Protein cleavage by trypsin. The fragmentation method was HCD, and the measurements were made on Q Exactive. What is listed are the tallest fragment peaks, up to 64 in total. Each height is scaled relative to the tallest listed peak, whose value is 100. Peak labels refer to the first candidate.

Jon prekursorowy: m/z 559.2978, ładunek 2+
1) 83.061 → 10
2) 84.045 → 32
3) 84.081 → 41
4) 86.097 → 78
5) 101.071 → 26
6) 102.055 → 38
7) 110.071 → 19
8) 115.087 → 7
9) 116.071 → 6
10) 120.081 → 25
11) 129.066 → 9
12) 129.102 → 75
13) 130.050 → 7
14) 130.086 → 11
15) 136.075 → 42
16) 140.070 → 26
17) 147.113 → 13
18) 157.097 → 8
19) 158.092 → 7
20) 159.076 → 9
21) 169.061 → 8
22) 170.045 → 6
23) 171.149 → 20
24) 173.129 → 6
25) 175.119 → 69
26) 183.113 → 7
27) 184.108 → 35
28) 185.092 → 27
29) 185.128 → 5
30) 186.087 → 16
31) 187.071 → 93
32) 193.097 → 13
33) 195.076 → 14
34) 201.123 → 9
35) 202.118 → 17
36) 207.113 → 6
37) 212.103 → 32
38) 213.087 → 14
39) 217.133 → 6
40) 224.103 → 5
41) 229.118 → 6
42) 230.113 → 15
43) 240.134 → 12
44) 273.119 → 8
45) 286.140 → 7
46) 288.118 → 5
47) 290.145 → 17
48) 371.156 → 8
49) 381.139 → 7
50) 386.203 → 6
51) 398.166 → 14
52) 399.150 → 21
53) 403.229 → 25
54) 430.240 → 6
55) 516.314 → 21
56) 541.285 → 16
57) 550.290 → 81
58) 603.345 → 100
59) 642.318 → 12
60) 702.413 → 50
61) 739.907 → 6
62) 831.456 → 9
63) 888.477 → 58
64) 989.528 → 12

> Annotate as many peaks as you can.
84.045: imm(E-H2O); 86.097: imm(L/I); 101.071: a_1; 102.055: imm(E); 158.092: y_1-NH3; 159.076: internal-TG; 169.061: internal-GE-H2O; 173.129: internal-SL-CO; 175.119: y_1; 183.113: internal-SL-H2O; 187.071: internal-GE; 201.123: internal-SL; 202.118: a_2; 212.103: b_2-H2O; 213.087: b_2-NH3; 229.118: internal-EV; 230.113: b_2; 273.119: y_2-NH3; 286.140: internal-GEV; 288.118: internal-TGE; 290.145: y_2; 386.203: y_3-NH3; 398.166: b_4-H2O; 399.150: b_4-NH3; 403.229: y_3; 516.314: y_4; 550.290: p-H2O++; 603.345: y_5; 702.413: y_6; 831.456: y_7; 888.477: y_8; 989.528: y_9

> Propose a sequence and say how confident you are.
QTGEVSLLDR - 0.99

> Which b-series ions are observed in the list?
b2.